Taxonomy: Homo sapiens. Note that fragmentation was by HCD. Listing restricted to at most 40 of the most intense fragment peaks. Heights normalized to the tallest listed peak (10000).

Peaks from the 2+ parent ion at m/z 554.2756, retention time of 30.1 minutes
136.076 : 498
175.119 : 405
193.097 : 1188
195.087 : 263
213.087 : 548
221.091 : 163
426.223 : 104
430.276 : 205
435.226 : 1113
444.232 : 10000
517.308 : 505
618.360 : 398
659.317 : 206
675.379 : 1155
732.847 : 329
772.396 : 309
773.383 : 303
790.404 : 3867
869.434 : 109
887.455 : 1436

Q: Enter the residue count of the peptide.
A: Its length is 11 residues.

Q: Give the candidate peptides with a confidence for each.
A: GYPN[+0.9840]GTSAALR
Reliability: very strong
Alternatives: nothing close

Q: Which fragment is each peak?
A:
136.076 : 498 immonium Y
175.119 : 405 y1+
193.097 : 1188 a2+
195.087 : 263 none
213.087 : 548 internal PN[+0.9840]
221.091 : 163 b2+
426.223 : 104 none
430.276 : 205 y4+
435.226 : 1113 y9-H2O++
444.232 : 10000 y9++
517.308 : 505 y5+
618.360 : 398 y6+
659.317 : 206 none
675.379 : 1155 y7+
732.847 : 329 none
772.396 : 309 y8-H2O+
773.383 : 303 y8-NH3+
790.404 : 3867 y8+
869.434 : 109 none
887.455 : 1436 y9+

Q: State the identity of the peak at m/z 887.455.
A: At m/z 887.455: y9+, corresponding to the last 9 residues (PNGTSAALR), charge 1+.

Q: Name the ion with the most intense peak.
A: m/z 444.232 is identified as y9++, representing the last 9 residues (PNGTSAALR), charge 2+.